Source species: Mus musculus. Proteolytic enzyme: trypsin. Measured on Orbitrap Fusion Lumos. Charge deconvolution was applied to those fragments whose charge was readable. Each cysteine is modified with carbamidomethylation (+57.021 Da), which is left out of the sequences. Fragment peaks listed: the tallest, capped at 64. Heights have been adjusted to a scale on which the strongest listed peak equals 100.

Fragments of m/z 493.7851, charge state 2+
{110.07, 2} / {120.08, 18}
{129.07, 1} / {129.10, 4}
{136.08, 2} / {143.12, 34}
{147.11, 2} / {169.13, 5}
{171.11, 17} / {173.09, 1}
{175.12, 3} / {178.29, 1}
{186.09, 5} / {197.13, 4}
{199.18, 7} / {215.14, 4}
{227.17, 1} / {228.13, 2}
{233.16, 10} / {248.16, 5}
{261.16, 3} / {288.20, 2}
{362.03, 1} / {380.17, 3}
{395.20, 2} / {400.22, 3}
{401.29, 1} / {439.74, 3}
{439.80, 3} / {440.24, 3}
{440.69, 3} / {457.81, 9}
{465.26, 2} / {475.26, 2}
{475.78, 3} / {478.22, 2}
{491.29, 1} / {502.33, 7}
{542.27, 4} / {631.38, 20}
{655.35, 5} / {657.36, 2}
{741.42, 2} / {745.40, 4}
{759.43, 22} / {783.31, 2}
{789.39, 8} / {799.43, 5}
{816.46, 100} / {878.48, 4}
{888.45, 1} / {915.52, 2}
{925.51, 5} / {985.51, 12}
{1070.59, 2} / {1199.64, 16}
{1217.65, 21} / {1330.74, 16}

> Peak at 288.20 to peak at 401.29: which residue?
Taking the difference yields 113.09, in agreement with leucine or isoleucine (L/I), residue mass 113.08.

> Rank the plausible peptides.
AVGQETLLR (99%)

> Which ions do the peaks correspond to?
143.12 -> a2, 171.11 -> b2, 175.12 -> y1, 186.09 -> internal GQ, 197.13 -> internal TL-H2O, 199.18 -> internal LL-CO, 215.14 -> internal TL, 227.17 -> internal LL, 228.13 -> b3, 288.20 -> y2, 400.22 -> y7-NH3(2+), 401.29 -> y3, 502.33 -> y4, 631.38 -> y5, 741.42 -> y6-H2O, 759.43 -> y6, 799.43 -> y7-NH3, 816.46 -> y7, 915.52 -> y8